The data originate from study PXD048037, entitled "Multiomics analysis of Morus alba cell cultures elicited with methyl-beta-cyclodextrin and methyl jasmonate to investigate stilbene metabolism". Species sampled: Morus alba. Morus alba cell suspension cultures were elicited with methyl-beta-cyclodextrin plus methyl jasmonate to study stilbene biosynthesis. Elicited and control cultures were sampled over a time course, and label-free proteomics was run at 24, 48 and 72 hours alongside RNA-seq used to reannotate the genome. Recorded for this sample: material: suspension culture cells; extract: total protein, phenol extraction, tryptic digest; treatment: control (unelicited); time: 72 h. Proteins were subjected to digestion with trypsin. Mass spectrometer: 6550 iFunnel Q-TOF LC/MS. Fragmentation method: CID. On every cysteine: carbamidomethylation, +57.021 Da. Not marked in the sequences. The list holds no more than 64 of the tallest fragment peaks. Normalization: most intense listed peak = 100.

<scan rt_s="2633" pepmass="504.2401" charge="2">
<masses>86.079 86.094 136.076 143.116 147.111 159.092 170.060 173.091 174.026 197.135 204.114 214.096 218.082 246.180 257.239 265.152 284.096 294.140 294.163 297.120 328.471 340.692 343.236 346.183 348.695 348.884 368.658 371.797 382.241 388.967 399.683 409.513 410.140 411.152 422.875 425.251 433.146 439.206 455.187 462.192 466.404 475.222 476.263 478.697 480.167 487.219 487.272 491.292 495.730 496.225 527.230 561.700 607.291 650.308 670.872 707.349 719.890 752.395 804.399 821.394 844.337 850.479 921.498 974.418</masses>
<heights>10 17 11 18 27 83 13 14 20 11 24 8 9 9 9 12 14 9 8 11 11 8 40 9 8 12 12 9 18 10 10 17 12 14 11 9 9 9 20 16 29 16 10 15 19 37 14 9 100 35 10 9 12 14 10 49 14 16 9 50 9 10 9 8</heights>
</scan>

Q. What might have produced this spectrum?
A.
* WNGCFPVK (prob. 98%)

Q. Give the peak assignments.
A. 495.730 (parent-NH3 2+), 159.092 (Imm-W), 821.394 (y7), 707.349 (y6), 343.236 (y3), 147.111 (y1), 284.096 (b2-NH3), 844.337 (b7-NH3), 246.180 (y2)

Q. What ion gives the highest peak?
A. m/z 495.730: parent-NH3 2+, the whole peptide after loss of ammonia.

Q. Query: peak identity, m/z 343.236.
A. The peak at m/z 343.236 is the ion y3, which here means the last 3 residues (PVK), charge 1+.